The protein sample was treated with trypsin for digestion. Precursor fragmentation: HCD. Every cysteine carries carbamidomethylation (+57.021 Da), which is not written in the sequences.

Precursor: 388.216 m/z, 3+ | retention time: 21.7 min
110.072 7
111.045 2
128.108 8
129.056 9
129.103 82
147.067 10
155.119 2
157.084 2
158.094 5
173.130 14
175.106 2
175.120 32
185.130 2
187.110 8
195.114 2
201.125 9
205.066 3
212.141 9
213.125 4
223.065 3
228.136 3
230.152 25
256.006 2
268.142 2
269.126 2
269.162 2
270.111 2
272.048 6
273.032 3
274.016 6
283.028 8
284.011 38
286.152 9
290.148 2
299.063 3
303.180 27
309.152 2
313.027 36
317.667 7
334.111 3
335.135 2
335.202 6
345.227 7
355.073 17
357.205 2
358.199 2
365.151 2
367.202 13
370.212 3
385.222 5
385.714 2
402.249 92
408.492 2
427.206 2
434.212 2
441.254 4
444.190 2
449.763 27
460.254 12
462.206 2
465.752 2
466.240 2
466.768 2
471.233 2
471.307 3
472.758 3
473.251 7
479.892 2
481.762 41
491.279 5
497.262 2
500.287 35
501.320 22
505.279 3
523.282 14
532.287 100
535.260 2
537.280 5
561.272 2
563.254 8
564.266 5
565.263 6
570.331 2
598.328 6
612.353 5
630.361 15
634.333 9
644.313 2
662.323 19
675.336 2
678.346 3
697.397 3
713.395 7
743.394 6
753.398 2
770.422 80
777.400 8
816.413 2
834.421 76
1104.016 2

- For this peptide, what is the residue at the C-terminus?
  Arginine, R.

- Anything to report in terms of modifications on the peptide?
  Yes. The peptide carries the following: oxidation on M5.

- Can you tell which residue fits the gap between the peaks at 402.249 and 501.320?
  Gap 99.071: valine (V), residue mass 99.068.

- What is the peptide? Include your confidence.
  VTKGM(ox)EVVQR
Confidence: 0.99

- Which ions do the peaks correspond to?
  y1: 175.120
y2: 303.180
y3: 402.249
y4: 501.320
y5: 630.361
y6: 777.400
y7: 834.421
y8²⁺: 481.762
y9²⁺: 532.287
b2: 201.125
b6: 662.323
y1-NH3: 158.094
y2-NH3: 286.152
y3-NH3: 385.222
y5-H2O: 612.353
y6-CH4SO: 713.395
y7-CH4SO: 770.422
y7-H2O: 816.413
y8-CH4SO²⁺: 449.763
y8-H2O²⁺: 472.758
y8-NH3²⁺: 473.251
y9-CH4SO²⁺: 500.287
y9-H2O²⁺: 523.282
b6-CH4SO: 598.328
b6-H2O: 644.313
b7-CH4SO: 697.397
a2: 173.130
a6: 634.333
internal GM(ox): 205.066
internal TK-H2O: 212.141
internal VQ: 228.136
internal TK: 230.152
internal GM(ox)E: 334.111
internal TKGM(ox): 434.212
internal KGM(ox)E: 462.206

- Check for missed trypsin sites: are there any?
  The sequence shows 1: after K3.

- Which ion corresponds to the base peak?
  The peak at m/z 532.287 belongs to y9²⁺, i.e. the last 9 residues (TKGMEVVQR), charge 2+.

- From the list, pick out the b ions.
  b2 and b6.

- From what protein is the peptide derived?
  Peptidylprolyl isomerase domain and WD repeat-containing protein 1 (PPWD1, Q96BP3), residues 612 to 621.